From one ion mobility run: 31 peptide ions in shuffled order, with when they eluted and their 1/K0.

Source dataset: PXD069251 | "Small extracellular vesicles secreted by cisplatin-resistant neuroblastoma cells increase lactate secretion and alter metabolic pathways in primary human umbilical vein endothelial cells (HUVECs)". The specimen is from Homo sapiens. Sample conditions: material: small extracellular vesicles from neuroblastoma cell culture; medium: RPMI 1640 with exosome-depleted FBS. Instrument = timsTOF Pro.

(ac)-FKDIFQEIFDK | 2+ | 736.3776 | 56.3 min | 0.981
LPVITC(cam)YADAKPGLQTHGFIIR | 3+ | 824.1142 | 38.0 min | 1.034
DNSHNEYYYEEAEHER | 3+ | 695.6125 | 15.5 min | 0.912
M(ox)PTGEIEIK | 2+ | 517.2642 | 17.9 min | 0.834
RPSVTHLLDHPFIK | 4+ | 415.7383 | 26.3 min | 0.752
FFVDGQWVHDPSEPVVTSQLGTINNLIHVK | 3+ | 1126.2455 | 50.3 min | 1.312
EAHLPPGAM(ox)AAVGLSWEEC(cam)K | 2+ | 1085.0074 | 32.9 min | 1.199
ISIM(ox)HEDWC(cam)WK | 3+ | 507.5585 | 29.8 min | 0.760
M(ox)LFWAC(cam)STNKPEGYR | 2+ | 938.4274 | 27.0 min | 1.143
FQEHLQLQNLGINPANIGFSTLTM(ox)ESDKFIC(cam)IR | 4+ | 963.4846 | 53.9 min | 1.158
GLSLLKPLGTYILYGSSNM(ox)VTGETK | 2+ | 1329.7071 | 48.2 min | 1.379
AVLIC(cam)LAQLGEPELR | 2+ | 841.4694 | 48.3 min | 1.085
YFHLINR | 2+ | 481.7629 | 20.2 min | 0.833
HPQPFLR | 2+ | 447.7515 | 12.5 min | 0.811
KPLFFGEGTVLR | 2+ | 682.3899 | 33.0 min | 1.000
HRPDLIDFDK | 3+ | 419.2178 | 20.1 min | 0.732
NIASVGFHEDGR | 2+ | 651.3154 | 18.0 min | 0.961
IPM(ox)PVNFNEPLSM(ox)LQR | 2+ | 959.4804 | 41.1 min | 1.139
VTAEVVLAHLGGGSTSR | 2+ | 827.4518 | 31.0 min | 1.121
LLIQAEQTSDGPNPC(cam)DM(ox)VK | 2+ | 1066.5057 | 27.7 min | 1.187
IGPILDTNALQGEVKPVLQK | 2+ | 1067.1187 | 40.1 min | 1.308
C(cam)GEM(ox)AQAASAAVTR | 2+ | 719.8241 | 12.4 min | 0.973
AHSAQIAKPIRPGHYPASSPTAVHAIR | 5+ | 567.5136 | 15.7 min | 0.919
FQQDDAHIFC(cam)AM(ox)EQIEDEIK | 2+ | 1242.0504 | 37.3 min | 1.255
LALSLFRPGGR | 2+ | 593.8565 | 32.1 min | 0.949
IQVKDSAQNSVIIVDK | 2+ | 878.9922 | 23.3 min | 1.112
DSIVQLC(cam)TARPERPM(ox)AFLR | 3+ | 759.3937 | 30.9 min | 0.951
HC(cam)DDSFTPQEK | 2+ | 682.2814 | 10.7 min | 0.956
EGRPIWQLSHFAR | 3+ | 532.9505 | 27.1 min | 0.836
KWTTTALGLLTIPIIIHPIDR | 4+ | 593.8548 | 54.9 min | 0.923
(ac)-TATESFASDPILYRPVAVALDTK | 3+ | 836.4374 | 48.4 min | 0.948